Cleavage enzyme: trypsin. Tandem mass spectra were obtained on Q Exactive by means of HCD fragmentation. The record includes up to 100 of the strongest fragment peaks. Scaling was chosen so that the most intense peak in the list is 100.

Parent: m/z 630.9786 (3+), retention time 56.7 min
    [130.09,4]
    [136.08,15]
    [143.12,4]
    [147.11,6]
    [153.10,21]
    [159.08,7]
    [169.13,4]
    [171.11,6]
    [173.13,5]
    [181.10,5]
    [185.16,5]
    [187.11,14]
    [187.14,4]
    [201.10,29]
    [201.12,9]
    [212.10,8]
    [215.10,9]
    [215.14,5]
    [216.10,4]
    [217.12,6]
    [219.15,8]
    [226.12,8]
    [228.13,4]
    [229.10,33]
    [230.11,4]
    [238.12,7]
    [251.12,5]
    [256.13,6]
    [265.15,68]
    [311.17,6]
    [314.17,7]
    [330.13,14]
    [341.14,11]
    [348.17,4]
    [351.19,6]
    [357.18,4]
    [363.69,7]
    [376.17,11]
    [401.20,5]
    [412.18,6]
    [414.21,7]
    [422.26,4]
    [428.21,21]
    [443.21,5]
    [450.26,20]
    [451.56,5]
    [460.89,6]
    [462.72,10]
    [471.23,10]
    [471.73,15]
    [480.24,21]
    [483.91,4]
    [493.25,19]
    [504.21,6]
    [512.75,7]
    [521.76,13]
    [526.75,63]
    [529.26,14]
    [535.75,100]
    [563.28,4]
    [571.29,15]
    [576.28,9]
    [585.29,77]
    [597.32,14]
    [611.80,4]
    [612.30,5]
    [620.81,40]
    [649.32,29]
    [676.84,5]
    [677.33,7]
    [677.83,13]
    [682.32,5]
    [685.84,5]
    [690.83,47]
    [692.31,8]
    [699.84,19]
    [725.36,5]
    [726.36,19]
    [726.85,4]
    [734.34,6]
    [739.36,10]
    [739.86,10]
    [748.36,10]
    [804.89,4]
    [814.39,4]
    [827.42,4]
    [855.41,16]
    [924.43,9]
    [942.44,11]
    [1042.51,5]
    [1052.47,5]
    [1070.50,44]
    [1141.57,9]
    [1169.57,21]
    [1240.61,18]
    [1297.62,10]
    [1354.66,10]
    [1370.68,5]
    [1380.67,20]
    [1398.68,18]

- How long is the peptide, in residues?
  Its length is 17 residues.

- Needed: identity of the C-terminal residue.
  Residue: valine (V).

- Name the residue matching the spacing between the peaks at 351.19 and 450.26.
  The peaks are 99.07 apart, matching valine (V) with residue mass 99.07.

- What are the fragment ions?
  internal-VA-CO 143.12
internal-GT 159.08
internal-VA 171.11
internal-PM-CO 201.10
internal-AGT-H2O 212.10
internal-SQ 216.10
b(4)-NH3++ 217.12
internal-QV 228.13
internal-PM 229.10
internal-AGT 230.11
internal-GTP-H2O 238.12
internal-GTP 256.13
y(2) 265.15
b(3) 351.19
b(6)++ 363.69
internal-PMF 376.17
a(4) 422.26
b(7)++ 428.21
b(4) 450.26
b(8)-H2O++ 462.72
b(8)++ 471.73
y(4) 493.25
b(9)-H2O++ 526.75
b(9)++ 535.75
y(5)-H2O 576.28
b(10)++ 585.29
b(5) 597.32
b(11)-H2O++ 611.80
b(11)-NH3++ 612.30
b(11)++ 620.81
b(12)++ 649.32
b(13)-H2O++ 690.83
b(13)++ 699.84
b(6) 726.36
b(14)-H2O++ 739.36
b(14)-NH3++ 739.86
b(14)++ 748.36
b(15)-H2O++ 804.89
a(7) 827.42
b(7) 855.41
b(8)-H2O 924.43
b(8) 942.44
a(9) 1042.51
b(9) 1070.50
a(10) 1141.57
b(10) 1169.57
b(11) 1240.61
b(12) 1297.62
a(13) 1370.68
b(13)-H2O 1380.67
b(13) 1398.68

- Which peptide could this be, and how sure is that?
  RGHVFEESQVAGTPMFV
Chance of being right: 0.99

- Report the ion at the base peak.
  m/z 535.75 is due to b(9)++, that is, the first 9 residues (RGHVFEESQ), charge 2+.